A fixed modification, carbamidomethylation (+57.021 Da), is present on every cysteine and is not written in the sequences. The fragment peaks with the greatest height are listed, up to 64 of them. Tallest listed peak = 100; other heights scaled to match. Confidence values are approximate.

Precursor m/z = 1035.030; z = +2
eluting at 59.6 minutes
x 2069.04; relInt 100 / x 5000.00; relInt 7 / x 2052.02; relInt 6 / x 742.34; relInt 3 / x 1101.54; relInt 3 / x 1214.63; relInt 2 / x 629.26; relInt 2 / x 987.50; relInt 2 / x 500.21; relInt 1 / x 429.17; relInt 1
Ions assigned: y8 = 987.50 | y9 = 1101.54 | y10 = 1214.63 | b4 = 429.17 | b5 = 500.21 | b6 = 629.26 | b7 = 742.34 | precursor = 2069.04
Call: DANQAEILLNHQEAYLAR
How sure: 90%
Runners-up: none
Modified residues: none
Theoretical neutral mass: 2068.0338 Da
Matched intensity: 89%
Backbone bonds with an ion: 7 of 17

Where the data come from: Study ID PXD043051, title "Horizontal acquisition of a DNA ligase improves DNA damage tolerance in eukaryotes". The sample was sourced from Adineta vaga. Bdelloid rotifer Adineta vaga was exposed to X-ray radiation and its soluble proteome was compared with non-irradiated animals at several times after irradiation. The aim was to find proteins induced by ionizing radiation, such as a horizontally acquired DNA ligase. Conditions of this sample: material: whole animal soluble protein extract. Digested with trypsin. Measurements were performed with timsTOF Pro as the instrument.